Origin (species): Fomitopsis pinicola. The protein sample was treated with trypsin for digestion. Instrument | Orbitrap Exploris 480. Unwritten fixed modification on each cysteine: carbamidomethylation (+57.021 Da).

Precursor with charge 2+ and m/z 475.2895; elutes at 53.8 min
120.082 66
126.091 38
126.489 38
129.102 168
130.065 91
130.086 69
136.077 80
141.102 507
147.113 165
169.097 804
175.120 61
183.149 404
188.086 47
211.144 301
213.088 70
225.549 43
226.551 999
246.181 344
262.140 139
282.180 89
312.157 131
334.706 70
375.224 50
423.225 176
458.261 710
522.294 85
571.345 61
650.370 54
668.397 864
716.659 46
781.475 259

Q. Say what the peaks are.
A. y1 at 147.113, y2 at 246.181, y4 at 458.261, y5 at 571.345, y6 at 668.397, y6²⁺ at 334.706, y7 at 781.475, b2 at 169.097, b3 at 282.180, y1-H2O at 129.102, y1-NH3 at 130.086, a2 at 141.102, internal-PL-CO at 183.149, internal-PL at 211.144, internal-PD at 213.088, internal-PDV at 312.157, internal-PLPD at 423.225, internal-PLPDV at 522.294

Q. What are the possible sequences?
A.
1. APLPLPDVK (prob. 99%)